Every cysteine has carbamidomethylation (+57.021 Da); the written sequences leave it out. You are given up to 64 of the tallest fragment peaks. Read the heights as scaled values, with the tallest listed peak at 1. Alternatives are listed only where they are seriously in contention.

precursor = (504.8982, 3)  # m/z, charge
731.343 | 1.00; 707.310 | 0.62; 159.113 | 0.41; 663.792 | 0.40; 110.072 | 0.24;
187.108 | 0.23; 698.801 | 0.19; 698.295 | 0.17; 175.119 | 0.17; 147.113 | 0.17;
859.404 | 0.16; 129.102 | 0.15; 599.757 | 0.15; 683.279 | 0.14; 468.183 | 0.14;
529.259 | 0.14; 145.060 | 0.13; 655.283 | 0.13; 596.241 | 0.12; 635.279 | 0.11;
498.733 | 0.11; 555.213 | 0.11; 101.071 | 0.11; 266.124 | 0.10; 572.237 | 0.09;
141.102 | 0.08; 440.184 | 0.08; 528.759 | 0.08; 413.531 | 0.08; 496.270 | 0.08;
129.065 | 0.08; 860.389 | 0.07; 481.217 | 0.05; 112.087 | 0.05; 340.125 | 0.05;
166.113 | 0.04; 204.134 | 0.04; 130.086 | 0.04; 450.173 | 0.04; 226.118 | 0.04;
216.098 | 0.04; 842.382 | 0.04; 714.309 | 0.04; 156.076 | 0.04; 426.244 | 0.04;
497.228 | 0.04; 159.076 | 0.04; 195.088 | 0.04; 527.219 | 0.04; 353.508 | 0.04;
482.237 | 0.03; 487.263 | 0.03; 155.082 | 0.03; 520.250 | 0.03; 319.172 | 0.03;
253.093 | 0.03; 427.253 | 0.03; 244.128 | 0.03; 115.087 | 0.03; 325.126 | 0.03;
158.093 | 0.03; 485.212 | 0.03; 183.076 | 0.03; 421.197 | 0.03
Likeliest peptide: VSGASN[Deamidated]HQPNSNSGR
How sure: probable, 95%
Theoretical neutral mass: 1511.6713 Da; Mass error: +1.0 ppm; Backbone bonds with an ion: 10 of 14; Protein: Isoleucine--tRNA ligase, mitochondrial (IARS2, Q9NSE4); Position in protein: 45-59; Observed mass: 1511.673 Da; Residues whose order the peaks leave open: S5-N6, P9-N10, S11-N12, S13-G14
Annotated peaks: 101.07 = Imm-Q | 110.07 = Imm-H | 112.09 = Imm-R-NH3 | 129.07 = internal GA | 145.06 = internal SG | 158.09 = y1-NH3 | 159.08 = internal AS | 159.11 = a2 | 175.12 = y1 | 187.11 = b2 | 216.10 = internal SGA | 226.12 = b3-H2O | 244.13 = b3 | 253.09 = internal N[Deamidated]H | 266.12 = internal HQ | 319.17 = y3 | 340.13 = internal SN[Deamidated]H | 421.20 = y8-H2O++ | 468.18 = internal SN[Deamidated]HQ | 497.23 = b10++ | 498.73 = y9++ | 520.25 = y5 | 599.76 = y11++ | 635.28 = y12++ | 655.28 = y13-NH3++ | 663.79 = y13++ | 698.30 = y14-H2O++ | 698.80 = y14-NH3++ | 707.31 = y14++ | 714.31 = y7-NH3 | 731.34 = y7 | 842.38 = y8-NH3 | 859.40 = y8

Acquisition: The sample was prepared from Homo sapiens. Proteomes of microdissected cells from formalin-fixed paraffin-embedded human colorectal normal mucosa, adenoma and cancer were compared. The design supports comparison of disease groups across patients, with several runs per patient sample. Experimental condition: material: colorectal tissue, microdissected cells (FFPE); clinical group: adenoma. Precursor fragmentation: HCD.